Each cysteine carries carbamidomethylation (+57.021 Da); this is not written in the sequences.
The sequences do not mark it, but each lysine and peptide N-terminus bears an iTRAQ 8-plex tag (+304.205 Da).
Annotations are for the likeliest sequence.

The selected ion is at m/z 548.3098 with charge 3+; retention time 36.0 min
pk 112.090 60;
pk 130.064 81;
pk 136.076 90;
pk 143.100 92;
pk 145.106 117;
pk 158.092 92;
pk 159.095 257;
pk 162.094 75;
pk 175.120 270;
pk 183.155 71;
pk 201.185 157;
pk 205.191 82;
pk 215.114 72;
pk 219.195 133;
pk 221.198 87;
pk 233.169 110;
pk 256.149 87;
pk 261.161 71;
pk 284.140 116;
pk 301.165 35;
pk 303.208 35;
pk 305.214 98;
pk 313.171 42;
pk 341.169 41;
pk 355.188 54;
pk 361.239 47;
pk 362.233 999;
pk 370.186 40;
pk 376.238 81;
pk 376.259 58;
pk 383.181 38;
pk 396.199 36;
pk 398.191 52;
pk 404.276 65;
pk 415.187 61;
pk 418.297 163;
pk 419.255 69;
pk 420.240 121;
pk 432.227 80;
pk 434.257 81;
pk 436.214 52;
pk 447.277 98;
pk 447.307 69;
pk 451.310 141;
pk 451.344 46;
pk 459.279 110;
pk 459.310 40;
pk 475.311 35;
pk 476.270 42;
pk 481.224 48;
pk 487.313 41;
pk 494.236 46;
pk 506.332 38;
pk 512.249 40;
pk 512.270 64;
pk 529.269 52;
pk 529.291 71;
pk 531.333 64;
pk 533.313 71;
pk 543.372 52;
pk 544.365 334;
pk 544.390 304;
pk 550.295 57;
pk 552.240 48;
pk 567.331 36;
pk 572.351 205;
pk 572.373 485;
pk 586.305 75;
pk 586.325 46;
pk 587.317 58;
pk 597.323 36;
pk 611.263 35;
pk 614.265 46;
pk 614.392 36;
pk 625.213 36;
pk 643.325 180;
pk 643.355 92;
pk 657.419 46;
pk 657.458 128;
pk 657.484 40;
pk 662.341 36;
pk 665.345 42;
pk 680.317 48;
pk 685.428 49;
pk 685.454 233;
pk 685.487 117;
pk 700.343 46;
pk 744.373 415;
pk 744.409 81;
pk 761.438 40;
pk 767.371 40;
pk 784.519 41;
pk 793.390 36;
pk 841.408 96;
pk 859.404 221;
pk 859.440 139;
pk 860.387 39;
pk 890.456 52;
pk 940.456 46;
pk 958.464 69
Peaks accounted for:
158.09	y1-NH3
159.10	imm. W
175.12	y1
362.23	b1
432.23	y3
459.28	b2
512.27	y4-NH3
529.29	y4
544.37	a3
572.37	b3
586.31	y5
643.33	y6
657.46	a4
685.45	b4
744.37	y7
784.52	b5
841.41	y8-H2O
859.40	y8
940.46	y9-H2O
958.46	y9
Likeliest peptide: GPILVDTGGPWAR (0.99)
Modifications: only the fixed ones | Chemical formula: C68[13C]7H119N20[15N]O20 | Monoisotopic mass: 1641.9145 Da | Matched intensity: 43% | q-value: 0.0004 | Measured neutral mass: 1641.908 Da | Order not fixed by the main ion series: W11-A12

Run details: The sample material stems from Felis catus. Sample details: time: 7 days post-infection. The digestion used trypsin. These spectra were measured on TripleTOF 5600.